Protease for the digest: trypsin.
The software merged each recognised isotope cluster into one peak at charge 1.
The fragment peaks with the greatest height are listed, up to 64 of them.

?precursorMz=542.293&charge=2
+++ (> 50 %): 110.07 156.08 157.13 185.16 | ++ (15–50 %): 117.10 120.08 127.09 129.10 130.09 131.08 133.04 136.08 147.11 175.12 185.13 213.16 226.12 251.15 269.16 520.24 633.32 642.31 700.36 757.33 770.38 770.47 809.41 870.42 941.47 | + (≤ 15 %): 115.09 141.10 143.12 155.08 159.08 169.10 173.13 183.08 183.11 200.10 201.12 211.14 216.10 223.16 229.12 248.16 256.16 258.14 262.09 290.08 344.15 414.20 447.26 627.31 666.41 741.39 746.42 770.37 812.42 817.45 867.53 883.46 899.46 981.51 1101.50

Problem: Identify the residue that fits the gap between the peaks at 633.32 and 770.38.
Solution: The residue mass of histidine (H) is 137.06, which matches the gap of 137.06.

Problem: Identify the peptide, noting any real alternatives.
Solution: LSLHIDTER 95%

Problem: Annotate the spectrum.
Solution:
imm H 110.07
a2 173.13
y1 175.12
b2-18 183.11
b2 201.12
y4 520.24
y5 633.32
y6 770.38
y7 883.46

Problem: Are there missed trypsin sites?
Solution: No.